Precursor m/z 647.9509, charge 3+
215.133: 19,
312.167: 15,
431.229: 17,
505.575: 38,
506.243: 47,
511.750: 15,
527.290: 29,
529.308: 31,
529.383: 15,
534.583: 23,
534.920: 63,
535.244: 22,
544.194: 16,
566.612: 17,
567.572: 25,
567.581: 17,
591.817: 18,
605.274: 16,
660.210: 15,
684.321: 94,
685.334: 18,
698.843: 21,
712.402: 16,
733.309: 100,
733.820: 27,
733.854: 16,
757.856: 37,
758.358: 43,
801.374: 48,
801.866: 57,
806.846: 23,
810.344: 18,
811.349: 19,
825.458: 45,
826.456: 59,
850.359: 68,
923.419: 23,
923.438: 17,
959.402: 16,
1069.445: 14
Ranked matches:
#1 EISFAY[Phospho]EVLS[Phospho]NPEKR | 0.99
Mods: phosphorylation on Y6 and phosphorylation on S10
Precursor mass error: -0.7 ppm
Cleavages seen: 7 of 14
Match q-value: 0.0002
Organism: Homo sapiens
Neutral mass: 1940.831 Da
Stretches of unproven order: E1-I2, A5-E7, S10-N11, P12-R15
Explained peaks: 511.750 = y8^2; 527.290 = y9-H3PO4^2; 529.308 = y4; 684.321 = y11-H3PO4^2; 733.309 = y11^2; 757.856 = y12-H3PO4^2; 758.358 = y12-H3PO4^2+i; 801.374 = y13-H3PO4^2; 806.846 = y12^2; 810.344 = y6; 811.349 = y6+i; 825.458 = y7-H3PO4; 850.359 = y13^2; 923.438 = y7

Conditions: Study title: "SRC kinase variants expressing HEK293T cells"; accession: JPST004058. Organism of origin: Homo sapiens. Sample details: strain: HEK293T; material: cell lysate; extract: TiO2 phosphopeptide enrichment. The proteins were cleaved with trypsin.